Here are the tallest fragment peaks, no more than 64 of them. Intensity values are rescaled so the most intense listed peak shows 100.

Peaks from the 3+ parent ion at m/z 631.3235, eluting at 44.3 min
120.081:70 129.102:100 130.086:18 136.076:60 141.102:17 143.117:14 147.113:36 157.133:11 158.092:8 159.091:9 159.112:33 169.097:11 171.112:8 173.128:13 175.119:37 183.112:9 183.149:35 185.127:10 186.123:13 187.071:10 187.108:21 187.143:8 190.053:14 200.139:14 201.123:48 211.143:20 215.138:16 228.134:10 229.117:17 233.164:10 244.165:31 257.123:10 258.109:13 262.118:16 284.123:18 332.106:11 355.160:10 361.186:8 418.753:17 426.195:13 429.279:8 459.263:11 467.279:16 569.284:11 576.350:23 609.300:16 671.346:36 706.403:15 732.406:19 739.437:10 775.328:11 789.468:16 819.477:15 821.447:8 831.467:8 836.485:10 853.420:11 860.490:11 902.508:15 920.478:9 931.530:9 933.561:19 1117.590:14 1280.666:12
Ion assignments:
immonium F: 120.081
y1-H2O+: 129.102
y1-NH3+: 130.086
immonium Y: 136.076
y1+: 147.113
a2+: 159.112
b2-H2O+: 169.097
b2+: 187.108
y2+: 244.165
int AAN: 257.123
int ADA: 258.109
int PAD: 284.123
int PADA: 355.160
int NVF: 361.186
int PADAA: 426.195
y4+: 429.279
y17+++: 569.284
y5+: 576.350
y7+: 789.468
y17++: 853.420
y8+: 860.490
y9+: 931.530
y11+: 1117.590
y12+: 1280.666
Possible sequences: {"VSPADAAYGEAANVFGKPK": "99%"}
Elemental formula: C85H130N22O27; Error: +0.6 ppm; Intensity explained: 48%; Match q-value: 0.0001; Precursor neutral mass: 1890.949 Da; Residues the ladder does not order: V1-S2, P3-A7, G9-E10, N13-V14, G16-K17

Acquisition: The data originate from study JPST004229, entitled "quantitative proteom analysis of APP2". The sample derives from Arabidopsis thaliana. The digestion used trypsin. Instrument used: Orbitrap Exploris 480. Fragmentation used: HCD.